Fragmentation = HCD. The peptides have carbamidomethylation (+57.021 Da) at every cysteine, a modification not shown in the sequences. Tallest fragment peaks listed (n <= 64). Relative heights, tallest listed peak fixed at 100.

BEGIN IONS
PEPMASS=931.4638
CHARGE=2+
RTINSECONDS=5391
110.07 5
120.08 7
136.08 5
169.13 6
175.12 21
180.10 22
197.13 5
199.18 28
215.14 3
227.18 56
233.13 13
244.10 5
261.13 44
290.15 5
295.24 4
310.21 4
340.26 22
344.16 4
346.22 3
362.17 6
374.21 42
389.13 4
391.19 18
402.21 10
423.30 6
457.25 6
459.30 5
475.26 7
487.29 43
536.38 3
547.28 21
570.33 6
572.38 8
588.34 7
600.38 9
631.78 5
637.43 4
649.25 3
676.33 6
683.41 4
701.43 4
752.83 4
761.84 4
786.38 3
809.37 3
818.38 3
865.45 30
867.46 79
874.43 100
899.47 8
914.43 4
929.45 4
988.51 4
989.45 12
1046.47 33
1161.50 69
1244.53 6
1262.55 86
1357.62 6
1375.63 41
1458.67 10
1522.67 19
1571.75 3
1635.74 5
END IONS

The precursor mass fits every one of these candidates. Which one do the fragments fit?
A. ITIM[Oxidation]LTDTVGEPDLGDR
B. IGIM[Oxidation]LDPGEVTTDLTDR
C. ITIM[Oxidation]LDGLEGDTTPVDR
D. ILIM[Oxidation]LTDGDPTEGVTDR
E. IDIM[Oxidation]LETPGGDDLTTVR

The peptide is ILIM[Oxidation]LTDGDPTEGVTDR (D). Matched b and y ions stand at 5 for A, 3 for B, 6 for C, 22 for D and 2 for E.

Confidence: 99%
Labelled peaks:
175.12,y1
197.13,int(LT-H2O)
199.18,a2
215.14,int(LT)
227.18,b2
233.13,int(IM[Oxidation]-CO)
261.13,int(IM[Oxidation])
290.15,y2
340.26,b3
344.16,int(M[Oxidation]LT-H2O)
362.17,int(M[Oxidation]LT)
374.21,int(LIM[Oxidation])
389.13,int(TDGD)
391.19,y3
423.30,b4-CH4SO
459.30,a4
475.26,int(IM[Oxidation]LT)
487.29,b4
536.38,b5-CH4SO
547.28,y5
572.38,a5
600.38,b5
631.78,y12++
637.43,b6-CH4SO
676.33,y6
683.41,b6-H2O
701.43,b6
752.83,y14-H2O++
761.84,y14++
786.38,y15-CH4SO++
809.37,y15-H2O++
818.38,y15++
874.43,y8
899.47,precursor-CH4SO++
988.51,b9
989.45,y9
1046.47,y10
1161.50,y11
1244.53,y12-H2O
1262.55,y12
1357.62,y13-H2O
1375.63,y13
1458.67,y14-CH4SO
1522.67,y14
1571.75,y15-CH4SO
1635.74,y15